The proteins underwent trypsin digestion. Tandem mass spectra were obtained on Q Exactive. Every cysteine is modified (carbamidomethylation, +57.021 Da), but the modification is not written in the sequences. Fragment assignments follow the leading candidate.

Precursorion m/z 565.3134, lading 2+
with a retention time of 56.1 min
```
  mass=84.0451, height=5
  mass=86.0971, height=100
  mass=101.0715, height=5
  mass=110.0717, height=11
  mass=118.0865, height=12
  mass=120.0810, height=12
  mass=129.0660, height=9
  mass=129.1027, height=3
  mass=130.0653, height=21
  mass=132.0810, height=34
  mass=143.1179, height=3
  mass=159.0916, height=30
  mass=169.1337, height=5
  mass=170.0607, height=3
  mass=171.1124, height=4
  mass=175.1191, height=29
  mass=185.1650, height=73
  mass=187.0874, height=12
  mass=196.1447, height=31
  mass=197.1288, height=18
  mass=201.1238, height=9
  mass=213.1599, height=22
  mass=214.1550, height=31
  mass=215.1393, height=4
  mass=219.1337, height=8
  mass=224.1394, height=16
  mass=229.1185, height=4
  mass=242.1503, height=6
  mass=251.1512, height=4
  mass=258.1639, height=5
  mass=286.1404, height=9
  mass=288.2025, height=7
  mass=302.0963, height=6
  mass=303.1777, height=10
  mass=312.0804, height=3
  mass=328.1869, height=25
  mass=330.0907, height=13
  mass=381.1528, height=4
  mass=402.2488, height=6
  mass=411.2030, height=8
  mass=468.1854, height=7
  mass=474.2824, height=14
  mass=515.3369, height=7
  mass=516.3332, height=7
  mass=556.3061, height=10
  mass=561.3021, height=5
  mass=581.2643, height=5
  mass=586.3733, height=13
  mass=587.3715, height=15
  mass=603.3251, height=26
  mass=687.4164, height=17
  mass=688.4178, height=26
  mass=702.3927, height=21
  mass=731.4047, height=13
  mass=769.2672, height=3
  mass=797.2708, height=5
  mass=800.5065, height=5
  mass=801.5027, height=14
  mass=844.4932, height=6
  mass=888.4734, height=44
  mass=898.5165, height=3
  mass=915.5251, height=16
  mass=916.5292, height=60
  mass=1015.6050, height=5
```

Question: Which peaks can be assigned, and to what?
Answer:
- 175.12: y1+ +R
- 288.20: y2+ +L
- 474.28: y3+ +W
- 603.33: y4+ +E
- 702.39: y5+ +V
- 888.47: y6+ +W
- 242.15: b2+ +QI
- 224.14: b2-H2O+
- 411.20: b3-NH3+
- 101.07: a1+
- 214.16: a2+
- 556.31: parent-H2O++
- 84.05: immonium E-H2O
- 86.10: immonium L/I
- 159.09: immonium W

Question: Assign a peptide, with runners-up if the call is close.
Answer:
#1 QIWVEWLR, 99%
Apparently also in the isolation window: LVDLTALVGAR (2+, m/z 564.34): b2+ 213.16, y3+ 303.18, b3+ 328.19, y4+ 402.25, y7+ 687.42, y9+ 915.53